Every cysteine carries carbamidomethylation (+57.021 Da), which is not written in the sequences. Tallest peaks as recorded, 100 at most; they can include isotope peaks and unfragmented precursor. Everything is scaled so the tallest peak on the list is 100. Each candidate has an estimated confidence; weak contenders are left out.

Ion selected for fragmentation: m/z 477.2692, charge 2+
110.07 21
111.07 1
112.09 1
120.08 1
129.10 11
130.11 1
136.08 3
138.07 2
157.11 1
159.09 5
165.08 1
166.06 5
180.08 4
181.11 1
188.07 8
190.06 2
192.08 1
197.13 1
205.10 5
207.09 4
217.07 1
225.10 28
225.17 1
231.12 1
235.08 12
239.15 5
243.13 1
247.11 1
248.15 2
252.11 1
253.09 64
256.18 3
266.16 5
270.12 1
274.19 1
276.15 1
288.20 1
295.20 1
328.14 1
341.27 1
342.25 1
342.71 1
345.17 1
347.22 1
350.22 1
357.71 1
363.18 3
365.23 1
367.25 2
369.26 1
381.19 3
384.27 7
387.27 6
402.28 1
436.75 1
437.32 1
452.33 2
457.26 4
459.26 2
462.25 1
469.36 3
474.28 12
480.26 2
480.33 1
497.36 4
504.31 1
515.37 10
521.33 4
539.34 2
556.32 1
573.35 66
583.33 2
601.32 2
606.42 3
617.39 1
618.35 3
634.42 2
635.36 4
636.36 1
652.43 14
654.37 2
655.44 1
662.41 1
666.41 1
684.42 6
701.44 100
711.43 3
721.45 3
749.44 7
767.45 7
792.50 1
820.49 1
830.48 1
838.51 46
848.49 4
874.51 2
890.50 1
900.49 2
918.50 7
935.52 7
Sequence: DHKVRLW
Certainty: secure
Calculated mass: 952.5243 Da
Precursor error: -0.5 ppm
Backbone bonds with an ion: 5 of 6
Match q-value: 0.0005
Source protein: U3 small nucleolar RNA-associated protein 15 homolog (CELE_Y23H5B.5, Q9N477)
Protein positions: 199-205
Taxon: Caenorhabditis elegans
Neutral mass: 952.524 Da
Order not fixed by the main ion series: R5-L6
Explained peaks: 205.10 y1 +W, 474.28 y3 +RL, 573.35 y4 +V, 701.44 y5 +K, 838.51 y6 +H, 253.09 b2 +DH, 381.19 b3 +K, 480.26 b4 +V, 749.44 b6 +RL, 457.26 y3-NH3, 556.32 y4-NH3, 684.42 y5-NH3, 342.71 y5-NH3²⁺, 235.08 b2-H2O, 363.18 b3-H2O, 462.25 b4-H2O, 618.35 b5-H2O, 225.10 a2, 721.45 a6, 256.18 VR internal, 266.16 HK internal, 365.23 HKV internal, 369.26 VRL internal, 384.27 KVR internal, 497.36 KVRL internal, 521.33 HKVR internal, 110.07 imm H, 112.09 imm R-NH3, 159.09 imm W, 111.07 imm H isotope

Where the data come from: The biological material was derived from Caenorhabditis elegans. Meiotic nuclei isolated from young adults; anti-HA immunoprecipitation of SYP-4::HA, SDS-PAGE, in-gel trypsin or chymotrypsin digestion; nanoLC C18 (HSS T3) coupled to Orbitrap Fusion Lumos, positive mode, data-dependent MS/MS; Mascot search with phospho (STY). Protease used: chymotrypsin.